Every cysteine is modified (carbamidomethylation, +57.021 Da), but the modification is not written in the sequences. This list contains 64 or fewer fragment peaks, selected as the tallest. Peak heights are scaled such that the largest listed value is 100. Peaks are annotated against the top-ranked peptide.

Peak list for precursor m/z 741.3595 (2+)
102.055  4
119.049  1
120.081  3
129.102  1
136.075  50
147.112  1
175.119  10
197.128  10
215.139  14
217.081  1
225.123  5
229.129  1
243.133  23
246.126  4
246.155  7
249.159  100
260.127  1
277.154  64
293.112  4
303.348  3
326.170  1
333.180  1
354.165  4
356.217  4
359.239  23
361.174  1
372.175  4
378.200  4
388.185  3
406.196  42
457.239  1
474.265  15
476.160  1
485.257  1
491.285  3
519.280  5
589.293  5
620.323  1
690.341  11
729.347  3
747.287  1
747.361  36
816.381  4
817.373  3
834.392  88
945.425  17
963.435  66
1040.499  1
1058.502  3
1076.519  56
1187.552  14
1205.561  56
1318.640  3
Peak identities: 102.055 [immonium E], 136.075 [immonium Y], 175.119 [y1], 215.139 [LE-CO internal], 217.081 [ES internal], 225.123 [LE-H2O internal], 229.129 [y2-NH3], 243.133 [LE internal], 246.155 [y2], 249.159 [a2], 277.154 [b2], 354.165 [ELE-H2O internal], 356.217 [LEL internal], 359.239 [y3], 372.175 [ELE internal], 378.200 [a3], 388.185 [b3-H2O], 406.196 [b3], 457.239 [y4-NH3], 474.265 [y4], 485.257 [LELE internal], 491.285 [a4], 519.280 [b4], 589.293 [y5], 690.341 [y6], 729.347 [y7-H2O], 747.361 [y7], 816.381 [y8-H2O], 817.373 [y8-NH3], 834.392 [y8], 945.425 [y9-H2O], 963.435 [y9], 1058.502 [y10-H2O], 1076.519 [y10], 1187.552 [y11-H2O], 1205.561 [y11], 1318.640 [y12]
ID: YLELESGTDN[+0.9840]IAR
Probability: 0.99
Modifications: deamidation on N10
Matched intensity: 95%
Bonds covered: 12 of 12
Neutral mass: 1480.704 Da

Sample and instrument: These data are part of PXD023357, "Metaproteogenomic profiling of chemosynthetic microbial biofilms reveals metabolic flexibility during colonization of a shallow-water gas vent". The sample: organism: microbial mat metagenome (Epsilon- and Gammaproteobacteria); material: filamentous microbial biofilm; setting: shallow-water marine gas vent, about 3 m depth; extract: total protein, Laemmli buffer and urea, in-gel trypsin digest; method: label-free nanoLC-MS/MS, C18, Q Exactive HF, data-dependent acquisition. The proteins had been digested by trypsin.